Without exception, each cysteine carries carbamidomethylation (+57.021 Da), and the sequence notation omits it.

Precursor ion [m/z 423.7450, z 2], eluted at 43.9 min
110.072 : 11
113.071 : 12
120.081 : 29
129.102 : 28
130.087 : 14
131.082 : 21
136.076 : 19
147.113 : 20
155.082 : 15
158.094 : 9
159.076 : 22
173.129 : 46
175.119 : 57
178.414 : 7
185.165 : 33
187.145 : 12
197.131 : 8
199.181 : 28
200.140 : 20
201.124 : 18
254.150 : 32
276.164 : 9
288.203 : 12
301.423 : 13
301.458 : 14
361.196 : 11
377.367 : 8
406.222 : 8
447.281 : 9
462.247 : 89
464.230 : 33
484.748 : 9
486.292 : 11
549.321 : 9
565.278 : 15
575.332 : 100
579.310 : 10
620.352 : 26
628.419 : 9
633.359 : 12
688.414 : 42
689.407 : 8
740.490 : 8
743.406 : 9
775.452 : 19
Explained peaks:
mz,ion
175.119,y1 +R
361.196,y2 +W
462.247,y3 +T
575.332,y4 +I
688.414,y5 +L
775.452,y6 +S
159.076,b2 +AS
486.292,b5 +LIT
158.094,y1-NH3
254.150,b3-H2O
131.082,a2
173.129,int. SL-CO
201.124,int. SL
Candidates, best first:
1) ASLITWR (prob. 0.99)
Mods: none; Calculated monoisotopic mass: 845.4759 Da; Error: -0.6 ppm; Intensity explained: 50%

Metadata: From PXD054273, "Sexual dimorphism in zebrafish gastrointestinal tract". Species sampled: Danio rerio. Sample details: material: gastrointestinal tract. Protease: trypsin. How were the spectra acquired? On Q Exactive HF, using HCD.